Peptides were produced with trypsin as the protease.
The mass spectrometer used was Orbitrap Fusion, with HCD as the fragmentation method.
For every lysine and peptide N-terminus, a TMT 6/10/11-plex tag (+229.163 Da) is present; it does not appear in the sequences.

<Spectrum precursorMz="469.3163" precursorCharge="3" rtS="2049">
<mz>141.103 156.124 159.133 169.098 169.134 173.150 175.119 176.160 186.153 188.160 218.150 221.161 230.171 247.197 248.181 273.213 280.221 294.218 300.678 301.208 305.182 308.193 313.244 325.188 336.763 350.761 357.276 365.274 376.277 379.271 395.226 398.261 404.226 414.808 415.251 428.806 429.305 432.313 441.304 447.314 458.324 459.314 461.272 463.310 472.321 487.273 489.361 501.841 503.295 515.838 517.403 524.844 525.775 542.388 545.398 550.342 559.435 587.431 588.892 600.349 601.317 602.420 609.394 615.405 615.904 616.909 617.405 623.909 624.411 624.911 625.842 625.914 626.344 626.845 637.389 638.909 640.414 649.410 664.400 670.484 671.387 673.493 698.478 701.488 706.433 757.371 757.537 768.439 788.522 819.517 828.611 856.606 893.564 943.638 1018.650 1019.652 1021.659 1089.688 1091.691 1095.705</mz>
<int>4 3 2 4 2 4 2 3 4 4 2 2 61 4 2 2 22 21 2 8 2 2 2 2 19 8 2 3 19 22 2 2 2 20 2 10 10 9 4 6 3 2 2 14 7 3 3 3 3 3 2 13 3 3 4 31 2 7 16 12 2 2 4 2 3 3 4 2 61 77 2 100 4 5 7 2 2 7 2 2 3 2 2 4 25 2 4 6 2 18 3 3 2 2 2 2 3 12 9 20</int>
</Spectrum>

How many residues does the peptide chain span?
A total of 7 residues.

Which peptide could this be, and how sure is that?
KIGVSSK (confidence 0.99)

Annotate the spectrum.
376.277 [y1]; 463.310 [y2]; 550.342 [y3]; 649.410 [y4]; 706.433 [y5]; 819.517 [y6]; 587.431 [b1]; 294.218 [b1^2]; 350.761 [b2^2]; 757.537 [b3]; 379.271 [b3^2]; 856.606 [b4]; 428.806 [b4^2]; 943.638 [b5]; 472.321 [b5^2]; 515.838 [b6^2]; 559.435 [a1]; 828.611 [a4]; 230.171 [tag ion]; 429.305 [b4^2 M+1]
Apparently also in the isolation window: APAPAPAPVQTR, charge 3, m/z 468.94; its peaks: 175.119 [y1]; 398.261 [b2]; 404.226 [y3]; 503.295 [y4]; 600.349 [y5]; 637.389 [b5]; 671.387 [y6]; 768.439 [y7]